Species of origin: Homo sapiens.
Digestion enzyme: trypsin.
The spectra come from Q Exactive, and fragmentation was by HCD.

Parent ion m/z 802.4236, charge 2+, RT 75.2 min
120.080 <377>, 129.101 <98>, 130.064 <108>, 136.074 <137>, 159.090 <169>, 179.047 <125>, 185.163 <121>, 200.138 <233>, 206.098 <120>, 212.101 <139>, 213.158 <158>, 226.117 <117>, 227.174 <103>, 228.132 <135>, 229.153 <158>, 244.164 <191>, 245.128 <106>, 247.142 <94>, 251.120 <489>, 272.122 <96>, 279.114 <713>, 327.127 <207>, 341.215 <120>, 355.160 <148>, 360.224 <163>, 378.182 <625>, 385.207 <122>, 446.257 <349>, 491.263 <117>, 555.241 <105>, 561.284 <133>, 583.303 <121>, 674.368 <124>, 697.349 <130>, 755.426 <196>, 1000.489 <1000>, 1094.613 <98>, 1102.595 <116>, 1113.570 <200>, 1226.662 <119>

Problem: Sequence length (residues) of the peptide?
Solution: The peptide is 14 residues long.

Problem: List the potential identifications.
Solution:
- MFVLLPNDIDGLEK - 99%

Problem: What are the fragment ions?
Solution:
446.257,y(4)
561.284,y(5)
674.368,y(6)
1000.489,y(9)
1113.570,y(10)
1226.662,y(11)
279.114,b(2)
378.182,b(3)
491.263,b(4)
129.101,y(1)-H2O
251.120,a(2)
185.163,int. VL-CO
212.101,int. PN
213.158,int. VL
227.174,int. LL
247.142,int. FV
327.127,int. PND
360.224,int. FVL
555.241,int. PNDID
120.080,immonium F

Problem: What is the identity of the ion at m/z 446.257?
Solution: m/z 446.257: y(4), the last 4 residues (GLEK), charge 1+.

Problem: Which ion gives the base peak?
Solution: That's y(9) at m/z 1000.489, in other words the last 9 residues (PNDIDGLEK), charge 1+.

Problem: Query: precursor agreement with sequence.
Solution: A theoretical m/z of 802.4236 puts the error at -0.1 ppm.